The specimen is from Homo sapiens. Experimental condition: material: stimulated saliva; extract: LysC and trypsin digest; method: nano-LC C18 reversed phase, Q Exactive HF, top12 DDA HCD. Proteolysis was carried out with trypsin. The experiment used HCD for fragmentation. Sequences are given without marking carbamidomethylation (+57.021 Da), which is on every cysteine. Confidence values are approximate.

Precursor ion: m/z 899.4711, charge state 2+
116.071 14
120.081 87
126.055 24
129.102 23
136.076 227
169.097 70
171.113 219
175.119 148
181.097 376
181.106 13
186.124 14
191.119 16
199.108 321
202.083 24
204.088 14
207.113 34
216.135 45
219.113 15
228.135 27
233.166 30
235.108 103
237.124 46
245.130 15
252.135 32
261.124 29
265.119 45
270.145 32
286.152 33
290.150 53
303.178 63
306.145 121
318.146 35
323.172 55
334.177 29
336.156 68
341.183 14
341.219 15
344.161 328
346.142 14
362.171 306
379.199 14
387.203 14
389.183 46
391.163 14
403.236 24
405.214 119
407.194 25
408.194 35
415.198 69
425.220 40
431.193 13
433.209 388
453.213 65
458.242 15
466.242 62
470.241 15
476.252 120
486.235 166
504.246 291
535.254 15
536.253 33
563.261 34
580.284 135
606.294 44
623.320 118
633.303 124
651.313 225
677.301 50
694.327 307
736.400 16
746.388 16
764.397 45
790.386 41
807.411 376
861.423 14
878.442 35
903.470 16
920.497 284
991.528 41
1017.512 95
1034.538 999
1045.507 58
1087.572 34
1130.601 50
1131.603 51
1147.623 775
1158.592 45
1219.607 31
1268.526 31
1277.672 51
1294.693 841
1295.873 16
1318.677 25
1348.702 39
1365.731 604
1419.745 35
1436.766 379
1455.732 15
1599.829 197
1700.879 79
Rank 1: PTYAAFINLLNNYQR
P(correct): 99%
Modified residues: none
Elemental formula: C83H124N22O23
Calculated mass: 1796.9210 Da
Explained intensity: 91%
Bonds covered: 14 of 14
Protein's organism: Homo sapiens
Residues whose order the peaks leave open: none
Assigned peaks: imm(F) = 120.081, imm(Y) = 136.076, a2 = 171.113, y1 = 175.119, b2-H2O = 181.097, int. AF-CO = 191.119, b2 = 199.108, int. YA-CO = 207.113, int. AF = 219.113, int. IN = 228.135, int. YA = 235.108, int. TY-CO = 237.124, int. TY = 265.119, y2-NH3 = 286.152, int. AAF = 290.150, y2 = 303.178, int. YAA = 306.145, int. TYA-H2O = 318.146, a3 = 334.177, int. TYA = 336.156, int. INL = 341.219, b3-H2O = 344.161, b3 = 362.171, int. AAFI = 403.236, a4 = 405.214, int. TYAA = 407.194, b4-H2O = 415.198, b4 = 433.209, int. YAAF = 453.213, y3 = 466.242, a5 = 476.252, b5-H2O = 486.235, b5 = 504.246, y4-NH3 = 563.261, y4 = 580.284, a6 = 623.320, b6-H2O = 633.303, b6 = 651.313, y5-NH3 = 677.301, y5 = 694.327, a7 = 736.400, b7-H2O = 746.388, b7 = 764.397, y6-NH3 = 790.386, y6 = 807.411, b8-NH3 = 861.423, b8 = 878.442, y7-NH3 = 903.470, y7 = 920.497, b9 = 991.528, y8-NH3 = 1017.512, y8 = 1034.538, y9-NH3 = 1130.601, y9-NH3 isotope = 1131.603, y9 = 1147.623, y10-NH3 = 1277.672, y10 = 1294.693, y11-NH3 = 1348.702, y11 = 1365.731, y12-NH3 = 1419.745, y12 = 1436.766, y13 = 1599.829, y14 = 1700.879